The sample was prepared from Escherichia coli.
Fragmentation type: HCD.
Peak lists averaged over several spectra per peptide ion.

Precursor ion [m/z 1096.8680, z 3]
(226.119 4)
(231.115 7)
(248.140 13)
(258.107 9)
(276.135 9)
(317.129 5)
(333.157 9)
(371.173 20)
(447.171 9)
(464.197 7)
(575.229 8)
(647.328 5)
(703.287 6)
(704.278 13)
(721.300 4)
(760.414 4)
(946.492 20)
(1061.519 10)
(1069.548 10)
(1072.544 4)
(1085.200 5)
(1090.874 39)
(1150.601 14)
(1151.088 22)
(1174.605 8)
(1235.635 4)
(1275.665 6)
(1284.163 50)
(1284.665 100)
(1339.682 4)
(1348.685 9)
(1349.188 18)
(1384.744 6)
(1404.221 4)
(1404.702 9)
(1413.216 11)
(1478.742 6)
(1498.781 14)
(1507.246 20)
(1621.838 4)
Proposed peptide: QFGMQEPGIGVYRPN[Deamidated]DNPLIDWLQTWGR
P(correct): 70%
Other possibilities: QFGMQEPGIGVYRPNDN[Deamidated]PLIDWLQTWGR, probability 20%
The site of the modification is ambiguous.
Protein match: Lipid A biosynthesis lauroyltransferase (lpxL, P0ACV0)
Protein's organism: Escherichia coli
Peak assignments (top candidate):
mz,ion
1284.665,y22^2+
1090.874,precursor-H2O^3+
1151.088,y19^2+
1507.246,y26^2+
946.492,y7
1349.188,y23^2+
1498.781,y12
248.140,a2
704.278,b6-NH3
1413.216,y24^2+
1061.519,y8
333.157,b3
258.107,internal-QE
1404.702,y24-NH3^2+
276.135,b2
447.171,b4-NH3
1174.605,y9
575.229,b5-NH3
464.197,b4
703.287,b6-H2O
1384.744,y11
1478.742,y25^2+
1275.665,y22-H2O^2+
317.129,internal-GMQ
647.328,y5
1404.221,y24-H2O^2+
721.300,b6
760.414,y6